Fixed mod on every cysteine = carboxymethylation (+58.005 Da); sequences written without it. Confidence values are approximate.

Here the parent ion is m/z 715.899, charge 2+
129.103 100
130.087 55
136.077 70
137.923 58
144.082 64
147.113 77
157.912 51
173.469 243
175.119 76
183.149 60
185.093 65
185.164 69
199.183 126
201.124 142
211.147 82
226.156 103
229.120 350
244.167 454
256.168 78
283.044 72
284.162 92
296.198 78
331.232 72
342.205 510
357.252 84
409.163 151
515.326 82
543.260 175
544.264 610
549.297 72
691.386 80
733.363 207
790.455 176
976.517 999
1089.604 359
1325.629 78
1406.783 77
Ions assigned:
* 147.113 = y_1
* 244.167 = y_2
* 357.252 = y_3
* 515.326 = y_5
* 790.455 = y_7
* 976.517 = y_9
* 1089.604 = y_10
* 229.120 = b_2
* 342.205 = b_3
* 129.103 = y_1-H2O
* 130.087 = y_1-NH3
* 226.156 = y_2-H2O
* 201.124 = a_2
* 183.149 = internal LP-CO
* 211.147 = internal LP
Interpretation: IDLLGEFQSALPK
Estimated confidence: very high, 99%
Elemental formula: C66H107N15O20
Matched intensity: 58%
Backbone bonds with an ion: 8 of 12
Taxon: Mus musculus
Residues whose order the peaks leave open: I1-D2, G5-E6, F7-Q8, S9-A10

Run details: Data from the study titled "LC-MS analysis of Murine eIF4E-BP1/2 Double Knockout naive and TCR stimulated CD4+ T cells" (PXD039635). This one is from Mus musculus. Recorded for this sample: material: CD4+ T cells. The digest was prepared with trypsin. Mass spectrometer used: Orbitrap Fusion.